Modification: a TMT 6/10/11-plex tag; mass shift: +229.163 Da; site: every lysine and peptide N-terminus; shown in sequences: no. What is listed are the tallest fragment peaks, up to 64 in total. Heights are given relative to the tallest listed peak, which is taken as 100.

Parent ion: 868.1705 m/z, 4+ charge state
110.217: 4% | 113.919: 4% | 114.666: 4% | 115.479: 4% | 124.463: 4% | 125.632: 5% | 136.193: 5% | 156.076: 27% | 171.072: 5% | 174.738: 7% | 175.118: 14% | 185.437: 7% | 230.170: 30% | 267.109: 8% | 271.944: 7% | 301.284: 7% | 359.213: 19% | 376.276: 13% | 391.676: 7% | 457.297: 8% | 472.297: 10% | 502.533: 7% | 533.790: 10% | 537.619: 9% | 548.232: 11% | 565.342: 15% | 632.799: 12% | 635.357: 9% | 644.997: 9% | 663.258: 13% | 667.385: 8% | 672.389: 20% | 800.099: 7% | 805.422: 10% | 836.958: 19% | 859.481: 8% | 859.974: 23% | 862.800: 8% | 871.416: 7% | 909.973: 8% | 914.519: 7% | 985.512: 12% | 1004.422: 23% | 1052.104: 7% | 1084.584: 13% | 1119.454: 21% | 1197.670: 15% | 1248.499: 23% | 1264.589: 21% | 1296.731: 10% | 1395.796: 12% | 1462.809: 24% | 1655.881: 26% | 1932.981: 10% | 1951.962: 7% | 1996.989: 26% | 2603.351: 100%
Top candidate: IKEYHGFEM(ox)GSENLIENGANVDEEDR [90%]
PTMs: oxidation on M9
Molecular formula: C142[13C]8H231N37[15N]2O53S
Mass error: +0.6 ppm
Cleavages seen: 9 of 25
Protein's organism: Canis lupus
Order not fixed by the main ion series: I1-H5, G6-F7, G10-N13, L14-N17, G18-V21, E23-D25
Annotation:
ion	m/z
tag ion	230.170
b13	1996.989
b8	1462.809
y9	1004.422
b5²⁺	565.342
y1	175.118
y5	663.258
y4	548.232
b9²⁺	805.422
b13-CH4SO	1932.981
b7²⁺	667.385

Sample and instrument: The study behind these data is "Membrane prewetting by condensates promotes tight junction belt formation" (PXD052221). The sample originates from Canis lupus familiaris. Recorded for this sample: strain: MDCK-II. Enzyme used for proteolysis: trypsin. Spectra from Orbitrap Fusion Lumos.